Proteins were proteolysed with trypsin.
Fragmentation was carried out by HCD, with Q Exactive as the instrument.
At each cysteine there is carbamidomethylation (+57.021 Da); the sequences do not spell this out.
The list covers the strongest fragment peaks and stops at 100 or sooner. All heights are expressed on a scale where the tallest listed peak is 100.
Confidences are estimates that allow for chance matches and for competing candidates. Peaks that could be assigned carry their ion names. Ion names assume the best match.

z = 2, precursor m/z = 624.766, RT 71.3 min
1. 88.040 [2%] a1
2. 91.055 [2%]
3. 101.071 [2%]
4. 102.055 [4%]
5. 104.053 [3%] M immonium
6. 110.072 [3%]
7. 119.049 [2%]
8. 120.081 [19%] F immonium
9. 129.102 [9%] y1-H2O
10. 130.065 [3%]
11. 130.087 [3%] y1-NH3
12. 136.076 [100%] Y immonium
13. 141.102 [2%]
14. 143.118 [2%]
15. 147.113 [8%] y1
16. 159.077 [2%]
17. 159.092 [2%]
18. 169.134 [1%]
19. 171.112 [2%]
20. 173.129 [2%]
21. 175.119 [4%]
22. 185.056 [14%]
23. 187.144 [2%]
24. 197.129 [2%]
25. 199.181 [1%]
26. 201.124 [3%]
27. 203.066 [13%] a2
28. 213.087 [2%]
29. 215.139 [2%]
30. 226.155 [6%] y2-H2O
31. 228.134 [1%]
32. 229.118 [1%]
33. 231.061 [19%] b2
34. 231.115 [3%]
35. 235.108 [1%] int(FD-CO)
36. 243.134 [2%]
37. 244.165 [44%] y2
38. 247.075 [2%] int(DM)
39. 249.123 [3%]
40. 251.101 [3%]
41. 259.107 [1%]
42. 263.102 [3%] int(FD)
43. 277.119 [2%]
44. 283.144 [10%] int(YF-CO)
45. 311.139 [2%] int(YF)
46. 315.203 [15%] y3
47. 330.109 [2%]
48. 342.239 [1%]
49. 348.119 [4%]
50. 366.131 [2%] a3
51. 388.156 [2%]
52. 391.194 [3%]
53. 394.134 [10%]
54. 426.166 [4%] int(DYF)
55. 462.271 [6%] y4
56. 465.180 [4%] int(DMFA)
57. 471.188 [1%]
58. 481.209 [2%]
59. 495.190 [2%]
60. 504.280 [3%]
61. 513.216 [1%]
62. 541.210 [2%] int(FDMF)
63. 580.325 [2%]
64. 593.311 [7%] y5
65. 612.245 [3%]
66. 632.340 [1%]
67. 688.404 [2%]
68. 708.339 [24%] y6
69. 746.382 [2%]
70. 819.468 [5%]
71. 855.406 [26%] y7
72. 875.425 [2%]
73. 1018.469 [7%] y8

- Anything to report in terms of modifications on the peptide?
  No.

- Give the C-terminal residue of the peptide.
  K = lysine.

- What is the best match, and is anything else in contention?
  DDYFDMFAPK
Match probability: 99%
Could also be: none

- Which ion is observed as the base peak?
  The identity of the m/z 136.076 peak is Y immonium: the immonium ion of tyrosine.

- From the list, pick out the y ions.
  y1, y2, y3, y4, y5, y6, y7 and y8.

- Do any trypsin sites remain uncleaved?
  No missed sites.